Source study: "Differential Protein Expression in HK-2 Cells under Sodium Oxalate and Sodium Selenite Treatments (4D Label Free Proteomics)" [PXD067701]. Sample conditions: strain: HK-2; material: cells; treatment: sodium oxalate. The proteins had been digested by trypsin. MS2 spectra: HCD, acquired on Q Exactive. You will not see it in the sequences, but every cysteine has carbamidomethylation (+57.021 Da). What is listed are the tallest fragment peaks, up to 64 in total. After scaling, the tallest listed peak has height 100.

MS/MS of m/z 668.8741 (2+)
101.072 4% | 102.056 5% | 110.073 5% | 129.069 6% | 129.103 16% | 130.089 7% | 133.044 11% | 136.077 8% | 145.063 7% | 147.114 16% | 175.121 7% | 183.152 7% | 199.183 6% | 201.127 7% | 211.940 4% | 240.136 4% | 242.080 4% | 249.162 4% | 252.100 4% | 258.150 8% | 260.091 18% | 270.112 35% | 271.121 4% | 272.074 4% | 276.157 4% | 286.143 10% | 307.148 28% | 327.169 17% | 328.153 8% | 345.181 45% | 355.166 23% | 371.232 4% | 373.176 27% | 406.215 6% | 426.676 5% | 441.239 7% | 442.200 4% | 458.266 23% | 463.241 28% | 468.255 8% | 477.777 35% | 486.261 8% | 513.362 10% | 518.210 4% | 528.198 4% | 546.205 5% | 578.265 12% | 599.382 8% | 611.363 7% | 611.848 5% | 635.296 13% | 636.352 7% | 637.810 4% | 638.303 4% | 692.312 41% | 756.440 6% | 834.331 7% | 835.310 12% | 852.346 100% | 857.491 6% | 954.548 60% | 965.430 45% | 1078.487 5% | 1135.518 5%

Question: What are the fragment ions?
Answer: 954.548: y9 | 270.112: b3 | 477.777: y9++ | 513.362: y4 | 611.363: y12++ | 175.121: y1 | 145.063: a2 | 857.491: y8 | 756.440: y7 | 252.100: b3-H2O

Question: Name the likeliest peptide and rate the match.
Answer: DGPLPTGADKPLR
Probability: 0.99

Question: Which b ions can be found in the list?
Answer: b3.

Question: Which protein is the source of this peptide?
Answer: Far upstream element-binding protein 3 (FUBP3, Q96I24), residues 201 to 213.

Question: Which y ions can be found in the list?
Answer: y1, y4, y7, y8, y9 and y12.

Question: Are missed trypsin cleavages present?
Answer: No missed cleavages.